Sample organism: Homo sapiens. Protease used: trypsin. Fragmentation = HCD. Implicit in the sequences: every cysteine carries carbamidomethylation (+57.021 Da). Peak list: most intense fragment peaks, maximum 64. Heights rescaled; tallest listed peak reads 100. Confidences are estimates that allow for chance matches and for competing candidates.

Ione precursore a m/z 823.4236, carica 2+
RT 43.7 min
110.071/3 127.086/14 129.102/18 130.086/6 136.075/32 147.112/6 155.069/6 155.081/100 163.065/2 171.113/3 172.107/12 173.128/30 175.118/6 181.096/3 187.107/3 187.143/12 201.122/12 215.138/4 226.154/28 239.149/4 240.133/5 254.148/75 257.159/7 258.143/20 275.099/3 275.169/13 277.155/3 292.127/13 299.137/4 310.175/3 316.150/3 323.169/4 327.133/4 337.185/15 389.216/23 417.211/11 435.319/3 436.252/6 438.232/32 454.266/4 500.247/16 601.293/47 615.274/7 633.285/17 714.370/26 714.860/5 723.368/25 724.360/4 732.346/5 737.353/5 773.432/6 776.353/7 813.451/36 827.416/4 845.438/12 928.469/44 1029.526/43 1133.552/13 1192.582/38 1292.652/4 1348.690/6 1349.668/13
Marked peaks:
- 147.112: y1 +K
- 275.169: y2 +Q
- 438.232: y3 +Y
- 601.293: y4 +Y
- 714.370: y5 +I
- 813.451: y6 +V
- 928.469: y7 +N(+0.98)
- 1029.526: y8 +T
- 1192.582: y9 +Y
- 1348.690: y11 +GV
- 723.368: y12++ +P
- 201.122: b2 +SL
- 454.266: b5 +PGV
- 129.102: y1-H2O
- 130.086: y1-NH3
- 257.159: y2-H2O
- 258.143: y2-NH3
- 714.860: y12-NH3++
- 337.185: b4-H2O
- 436.252: b5-H2O
- 173.128: a2
- 127.086: internal PG-CO
- 155.081: internal PG
- 254.148: internal PGV
- 277.155: internal IY
- 292.127: internal YQ
- 299.137: internal YY-CO
- 316.150: internal TN(+0.98)V
- 327.133: internal YY
- 417.211: internal PGVY
- 633.285: internal PGVYTN(+0.98)
- 136.075: imm. Y
Top candidate: SLPGVYTN(+0.98)VIYYQK
ID confidence: firm
Elemental formula: C78H116N16O23
Error: -4.4 ppm
Cleavages seen: 11 of 13
Protein: Serine protease 48 (PRSS48, Q7RTY5)
Organism: Homo sapiens
Precursor neutral mass: 1644.833 Da